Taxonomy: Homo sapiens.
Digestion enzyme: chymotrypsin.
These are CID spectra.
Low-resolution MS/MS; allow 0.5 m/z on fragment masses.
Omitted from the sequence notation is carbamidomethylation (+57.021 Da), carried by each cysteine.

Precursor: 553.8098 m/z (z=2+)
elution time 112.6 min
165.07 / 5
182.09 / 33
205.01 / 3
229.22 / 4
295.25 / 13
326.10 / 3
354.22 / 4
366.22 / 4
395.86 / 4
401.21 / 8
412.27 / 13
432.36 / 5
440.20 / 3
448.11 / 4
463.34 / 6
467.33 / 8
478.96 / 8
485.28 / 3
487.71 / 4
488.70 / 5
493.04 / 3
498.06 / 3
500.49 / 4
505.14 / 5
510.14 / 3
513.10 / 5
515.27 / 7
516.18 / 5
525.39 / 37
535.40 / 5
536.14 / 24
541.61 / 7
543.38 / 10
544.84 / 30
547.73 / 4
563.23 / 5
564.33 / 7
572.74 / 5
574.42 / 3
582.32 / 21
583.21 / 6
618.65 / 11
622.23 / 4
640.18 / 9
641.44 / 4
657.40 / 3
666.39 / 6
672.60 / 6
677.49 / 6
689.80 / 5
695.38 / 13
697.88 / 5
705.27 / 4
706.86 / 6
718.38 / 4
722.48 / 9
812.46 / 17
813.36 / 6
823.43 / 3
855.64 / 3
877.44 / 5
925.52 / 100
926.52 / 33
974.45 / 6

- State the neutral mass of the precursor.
  The expression (m/z − 1.00728) × 2 evaluates to 1105.605 Da.

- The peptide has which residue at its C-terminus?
  Tyrosine (Y).

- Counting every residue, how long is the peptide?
  Length: 11 residues.

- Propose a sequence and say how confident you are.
  VALGALDTALY (prob. 99%)

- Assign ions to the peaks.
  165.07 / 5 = n/a
182.09 / 33 = y1
205.01 / 3 = n/a
229.22 / 4 = n/a
295.25 / 13 = y2
326.10 / 3 = n/a
354.22 / 4 = n/a
366.22 / 4 = y3
395.86 / 4 = n/a
401.21 / 8 = n/a
412.27 / 13 = b5
432.36 / 5 = n/a
440.20 / 3 = n/a
448.11 / 4 = n/a
463.34 / 6 = n/a
467.33 / 8 = y4
478.96 / 8 = n/a
485.28 / 3 = n/a
487.71 / 4 = n/a
488.70 / 5 = n/a
493.04 / 3 = n/a
498.06 / 3 = n/a
500.49 / 4 = n/a
505.14 / 5 = n/a
510.14 / 3 = n/a
513.10 / 5 = n/a
515.27 / 7 = n/a
516.18 / 5 = n/a
525.39 / 37 = b6
535.40 / 5 = n/a
536.14 / 24 = n/a
541.61 / 7 = n/a
543.38 / 10 = n/a
544.84 / 30 = precursor-H2O++
547.73 / 4 = n/a
563.23 / 5 = n/a
564.33 / 7 = y5-H2O
572.74 / 5 = n/a
574.42 / 3 = n/a
582.32 / 21 = y5
583.21 / 6 = y5 M+1
618.65 / 11 = n/a
622.23 / 4 = n/a
640.18 / 9 = n/a
641.44 / 4 = n/a
657.40 / 3 = n/a
666.39 / 6 = n/a
672.60 / 6 = n/a
677.49 / 6 = n/a
689.80 / 5 = n/a
695.38 / 13 = y6
697.88 / 5 = n/a
705.27 / 4 = n/a
706.86 / 6 = n/a
718.38 / 4 = n/a
722.48 / 9 = n/a
812.46 / 17 = b9
813.36 / 6 = b9 M+1
823.43 / 3 = y8
855.64 / 3 = n/a
877.44 / 5 = n/a
925.52 / 100 = b10
926.52 / 33 = b10 M+1
974.45 / 6 = n/a